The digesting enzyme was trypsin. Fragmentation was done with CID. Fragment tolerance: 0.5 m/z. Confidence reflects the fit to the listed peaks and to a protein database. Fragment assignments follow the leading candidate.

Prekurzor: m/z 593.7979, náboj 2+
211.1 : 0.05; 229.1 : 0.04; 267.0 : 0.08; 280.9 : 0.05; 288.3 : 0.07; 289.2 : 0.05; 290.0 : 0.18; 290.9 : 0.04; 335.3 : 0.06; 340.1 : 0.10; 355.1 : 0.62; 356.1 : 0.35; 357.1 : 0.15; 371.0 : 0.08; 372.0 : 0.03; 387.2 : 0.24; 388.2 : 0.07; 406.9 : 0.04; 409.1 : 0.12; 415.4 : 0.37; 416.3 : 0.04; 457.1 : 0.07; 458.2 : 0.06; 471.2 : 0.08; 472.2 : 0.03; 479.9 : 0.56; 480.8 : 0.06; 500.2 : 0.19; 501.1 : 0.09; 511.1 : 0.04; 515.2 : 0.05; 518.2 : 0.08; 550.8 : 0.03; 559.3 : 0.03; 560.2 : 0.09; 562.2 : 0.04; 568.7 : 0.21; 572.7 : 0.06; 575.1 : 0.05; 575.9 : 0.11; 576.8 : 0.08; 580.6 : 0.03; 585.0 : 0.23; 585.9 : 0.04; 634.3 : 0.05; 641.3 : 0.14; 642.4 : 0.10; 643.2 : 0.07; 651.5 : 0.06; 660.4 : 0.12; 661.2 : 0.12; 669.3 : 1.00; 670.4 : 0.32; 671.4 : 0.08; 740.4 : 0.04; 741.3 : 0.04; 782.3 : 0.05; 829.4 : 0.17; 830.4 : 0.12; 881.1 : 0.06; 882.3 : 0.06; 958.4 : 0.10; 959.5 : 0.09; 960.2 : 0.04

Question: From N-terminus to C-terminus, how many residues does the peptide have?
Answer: The peptide is 10 residues long.

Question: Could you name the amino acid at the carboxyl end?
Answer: Arginine, symbol R.

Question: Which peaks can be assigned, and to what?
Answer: y2 +LR 288.3, y3 +V 387.2, y4 +Q 515.2, y6 +PG 669.3, y7 +C(cam) 829.4, y7 2+ 415.4, y8 +E 958.4, y8 2+ 479.9, b2 +EV 229.1, b4 +EC(cam) 518.2, b2-H2O 211.1, b3-H2O 340.1, b4-H2O 500.2, b7-H2O 782.3, p-H2O 2+ 585.0, y3 13C 388.2, y6 13C 670.4, y7 13C 830.4

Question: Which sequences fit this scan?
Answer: EVEC(cam)PGQVLR
ID confidence: 99%

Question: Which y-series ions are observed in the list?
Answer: y2, y3, y4, y6, y7 and y8.

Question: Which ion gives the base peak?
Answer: That peak, m/z 669.3, is y6: the last 6 residues (PGQVLR), charge 1+.

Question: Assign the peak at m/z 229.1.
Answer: Ion b2 is the peak at m/z 229.1: the first 2 residues (EV), charge 1+.

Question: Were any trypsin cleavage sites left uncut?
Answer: No, none.